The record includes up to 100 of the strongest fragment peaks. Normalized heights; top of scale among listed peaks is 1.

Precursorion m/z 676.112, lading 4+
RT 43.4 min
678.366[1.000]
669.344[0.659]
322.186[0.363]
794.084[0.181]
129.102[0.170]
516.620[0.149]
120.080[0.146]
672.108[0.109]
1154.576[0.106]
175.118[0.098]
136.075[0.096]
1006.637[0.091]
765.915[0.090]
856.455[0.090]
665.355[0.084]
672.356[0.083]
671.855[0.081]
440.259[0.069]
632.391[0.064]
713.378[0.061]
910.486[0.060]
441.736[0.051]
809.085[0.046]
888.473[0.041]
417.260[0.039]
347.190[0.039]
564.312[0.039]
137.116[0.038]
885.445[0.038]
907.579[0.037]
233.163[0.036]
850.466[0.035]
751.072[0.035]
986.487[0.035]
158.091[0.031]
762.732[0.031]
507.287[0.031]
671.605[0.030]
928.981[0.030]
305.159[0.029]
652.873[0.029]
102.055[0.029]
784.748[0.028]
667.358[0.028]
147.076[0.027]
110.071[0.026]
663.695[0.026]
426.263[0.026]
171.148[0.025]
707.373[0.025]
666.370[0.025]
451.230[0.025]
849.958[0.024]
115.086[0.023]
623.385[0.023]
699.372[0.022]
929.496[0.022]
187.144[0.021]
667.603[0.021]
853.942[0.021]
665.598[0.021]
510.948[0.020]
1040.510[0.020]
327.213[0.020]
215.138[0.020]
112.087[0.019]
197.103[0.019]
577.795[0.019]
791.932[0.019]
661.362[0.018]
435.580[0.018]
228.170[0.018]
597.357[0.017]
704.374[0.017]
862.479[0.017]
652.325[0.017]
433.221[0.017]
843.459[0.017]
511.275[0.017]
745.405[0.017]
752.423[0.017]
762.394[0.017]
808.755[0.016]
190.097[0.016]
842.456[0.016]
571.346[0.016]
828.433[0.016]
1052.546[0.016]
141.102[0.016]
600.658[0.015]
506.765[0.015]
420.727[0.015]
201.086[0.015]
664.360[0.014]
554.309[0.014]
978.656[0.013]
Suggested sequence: FLRHDGRLVARPEPATGYTLEFR
P(correct): 0.99
Modifications: none
Theoretical neutral mass: 2700.4249 Da
Explained intensity: 73%
Source protein: Fascin (FSCN1, Q16658)
Order not shown by the fragments: F1-R3, H4-D5, G6-R7, V9-E13, P14-A15, G17-Y18
Ions assigned: 175.12 y1, 322.19 y2, 451.23 y3, 564.31 y4, 665.36 y5, 885.45 y7, 986.49 y8, 1154.58 y10, 577.80 y10++, 853.94 y15++, 910.49 y16++, 678.37 y18+++, 762.39 y20+++, 417.26 b3, 669.34 b5, 441.74 b7++, 516.62 b13+++, 713.38 b19+++, 751.07 b20+++, 794.08 b21+++, 158.09 y1-NH3, 305.16 y2-NH3, 433.22 y3-H2O, 1040.51 y9-NH3, 652.87 b11-NH3++, 765.92 b13-NH3++, 849.96 b15-NH3++, 233.16 a2, 671.61 parent-H2O++++, 671.86 parent-NH3++++, 187.14 int. TL-CO, 215.14 int. TL, 327.21 int. GRL, 102.06 immonium E, 110.07 immonium H, 112.09 immonium R-NH3, 120.08 immonium F, 136.08 immonium Y, 672.11 parent-NH3++++ isotope, 672.36 parent-NH3++++ 2nd isotope, 762.73 y20+++ isotope, 850.47 b15-NH3++ isotope

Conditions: The sample under study is from Homo sapiens. Recorded for this sample: material: cell lysate; method: SILAC, Q Exactive; silac pair: MCF-10A vs MCF-7. Digestion: trypsin. Tandem mass spectra were obtained by HCD.